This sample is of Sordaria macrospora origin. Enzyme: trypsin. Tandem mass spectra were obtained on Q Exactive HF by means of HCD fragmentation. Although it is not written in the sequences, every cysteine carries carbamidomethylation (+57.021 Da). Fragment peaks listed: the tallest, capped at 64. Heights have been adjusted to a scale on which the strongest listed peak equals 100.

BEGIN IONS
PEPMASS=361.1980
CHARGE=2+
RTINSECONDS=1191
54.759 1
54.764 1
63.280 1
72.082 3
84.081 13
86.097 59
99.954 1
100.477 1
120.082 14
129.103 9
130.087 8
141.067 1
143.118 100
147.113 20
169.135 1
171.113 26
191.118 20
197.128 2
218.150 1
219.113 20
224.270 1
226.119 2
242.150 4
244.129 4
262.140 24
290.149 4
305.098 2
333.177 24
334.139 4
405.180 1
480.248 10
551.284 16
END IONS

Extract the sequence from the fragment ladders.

Neutral precursor mass: 720.381 Da, from m/z 361.1980 at charge 2+.

y ladder (C-terminus first), start = water + proton (19.018):
y1 147.113: +128.095 = K
y2 262.140: +115.027 = D
y3 333.177: +71.037 = A
y4 480.248: +147.071 = F
y5 551.284: +71.036 = A
How far from the last y ion to MH+? 170.10 = a gap that fits A + V, or G + L/I (order open)

The b ions, taken from the N-terminus, build up from a proton (1.007):
b2 171.113: +170.106 = a gap that fits A + V, or G + L/I (order open)
b3 242.150: +71.037 = A

That gives [170.106 Da]AFADK; these steps do not settle the rest.

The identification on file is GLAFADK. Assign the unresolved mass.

GL weighs 170.106, for the gap of 170.106.
Whole peptide: calculated 720.381 Da, measured 720.381.

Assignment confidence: confident, 99%
Marked peaks:
- imm. K-NH3, 84.081
- imm. L/I, 86.097
- imm. F, 120.082
- y1-H2O, 129.103
- y1-NH3, 130.087
- a2, 143.118
- y1, 147.113
- b2, 171.113
- internal-AF-CO, 191.118
- internal-AF, 219.113
- b3, 242.150
- y2-H2O, 244.129
- y2, 262.140
- internal-AFA, 290.149
- y3, 333.177
- internal-FAD, 334.139
- internal-AFAD, 405.180
- y4, 480.248
- y5, 551.284